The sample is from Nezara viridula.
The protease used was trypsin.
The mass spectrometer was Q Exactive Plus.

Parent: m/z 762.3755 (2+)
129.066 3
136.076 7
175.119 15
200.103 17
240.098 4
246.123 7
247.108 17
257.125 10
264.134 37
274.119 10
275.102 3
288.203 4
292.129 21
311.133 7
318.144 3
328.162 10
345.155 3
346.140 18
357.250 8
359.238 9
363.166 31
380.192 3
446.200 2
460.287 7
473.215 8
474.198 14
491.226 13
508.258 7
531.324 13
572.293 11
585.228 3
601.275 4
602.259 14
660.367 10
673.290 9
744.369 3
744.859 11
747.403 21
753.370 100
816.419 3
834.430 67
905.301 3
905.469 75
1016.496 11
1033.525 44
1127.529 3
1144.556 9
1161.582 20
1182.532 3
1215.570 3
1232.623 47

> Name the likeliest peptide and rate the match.
QYAQQASSEATAIR
Certainty: 99%
Runners-up: none in contention

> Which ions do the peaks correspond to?
  136.076 imm Y
  175.119 y1
  200.103 AQ internal
  257.125 QQ internal
  264.134 a2
  274.119 b2-18
  275.102 b2-17
  288.203 y2
  292.129 b2
  328.162 AQQ internal
  345.155 b3-18
  346.140 b3-17
  359.238 y3
  363.166 b3
  460.287 y4
  473.215 b4-18
  474.198 b4-17
  491.226 b4
  508.258 y10-18^2
  531.324 y5
  572.293 y11-18^2
  601.275 b5-18
  602.259 b5-17
  660.367 y6
  673.290 b6-17
  747.403 y7
  753.370 prec-18^2
  816.419 y8-18
  834.430 y8
  905.469 y9
  1016.496 y10-17
  1033.525 y10
  1144.556 y11-17
  1161.582 y11
  1232.623 y12

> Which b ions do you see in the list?
b2, b3 and b4.

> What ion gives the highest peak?
m/z 753.370 is due to prec-18^2, that is, the whole peptide after loss of water.